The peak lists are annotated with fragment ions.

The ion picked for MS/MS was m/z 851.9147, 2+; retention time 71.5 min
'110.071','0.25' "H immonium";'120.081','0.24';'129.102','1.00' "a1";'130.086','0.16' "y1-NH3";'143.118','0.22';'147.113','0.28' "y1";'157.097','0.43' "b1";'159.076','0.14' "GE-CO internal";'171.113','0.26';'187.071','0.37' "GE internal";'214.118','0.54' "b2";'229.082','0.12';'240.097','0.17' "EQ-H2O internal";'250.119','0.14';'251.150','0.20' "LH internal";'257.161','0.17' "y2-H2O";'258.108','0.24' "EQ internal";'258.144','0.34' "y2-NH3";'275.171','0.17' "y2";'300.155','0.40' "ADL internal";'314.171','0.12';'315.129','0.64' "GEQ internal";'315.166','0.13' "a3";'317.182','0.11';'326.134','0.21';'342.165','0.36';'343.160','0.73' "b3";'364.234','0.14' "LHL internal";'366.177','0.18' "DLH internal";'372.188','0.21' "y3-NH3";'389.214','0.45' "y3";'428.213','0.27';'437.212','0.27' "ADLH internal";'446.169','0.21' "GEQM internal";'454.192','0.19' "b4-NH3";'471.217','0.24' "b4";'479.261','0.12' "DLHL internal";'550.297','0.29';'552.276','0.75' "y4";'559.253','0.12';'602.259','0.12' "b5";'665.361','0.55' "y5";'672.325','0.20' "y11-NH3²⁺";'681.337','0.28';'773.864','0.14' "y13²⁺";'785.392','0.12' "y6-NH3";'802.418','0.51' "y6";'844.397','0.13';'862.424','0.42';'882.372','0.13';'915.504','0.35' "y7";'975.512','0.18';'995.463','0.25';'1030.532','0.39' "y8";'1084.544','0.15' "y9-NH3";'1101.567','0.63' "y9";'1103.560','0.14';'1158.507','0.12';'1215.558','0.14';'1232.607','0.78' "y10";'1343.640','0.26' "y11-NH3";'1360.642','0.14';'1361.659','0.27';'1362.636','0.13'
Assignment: [+43.0058]-LGEQMADLHLYNQK 0.99
Theoretical neutral mass: 1701.8145 Da | Mass error: +0.2 ppm | Intensity explained: 74% | Cleavages seen: 13 of 13 | Source protein: Fructosamine-3-kinase (FN3K, Q9H479) | Position in protein: 103-116 | Observed mass: 1701.815 Da | Residues the ladder does not order: none

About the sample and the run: Sampled organism(s): Homo sapiens. Conditions of this sample: clinical group: histologically normal; time: adult; material: spinal cord; extract: basic reversed-phase peptide fractionation; method: basic reversed-phase fractionation, LTQ Orbitrap Elite; fraction: 12. Protease: trypsin. The data were collected using HCD fragmentation.